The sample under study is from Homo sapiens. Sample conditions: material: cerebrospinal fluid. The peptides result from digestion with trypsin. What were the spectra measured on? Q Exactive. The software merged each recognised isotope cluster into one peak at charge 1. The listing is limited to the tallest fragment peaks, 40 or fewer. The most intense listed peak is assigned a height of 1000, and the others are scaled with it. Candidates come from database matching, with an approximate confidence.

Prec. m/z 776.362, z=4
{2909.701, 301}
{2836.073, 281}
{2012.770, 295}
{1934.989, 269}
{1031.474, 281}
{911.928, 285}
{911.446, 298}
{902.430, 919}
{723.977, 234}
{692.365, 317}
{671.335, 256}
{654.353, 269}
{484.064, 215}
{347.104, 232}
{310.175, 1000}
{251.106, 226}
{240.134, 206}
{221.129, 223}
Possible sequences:
1) KELSSFIDKGQELC[+57.0215]ADYSENTFTEYK	about even
What each peak is: b(2)-18 at 240.134 | internal-YS at 251.106 | y(2) at 310.175 | internal-C[+57.0215]AD at 347.104 | b(6) at 692.365 | y(7) at 902.430 | b(16)^2+ at 911.446 | y(8) at 1031.474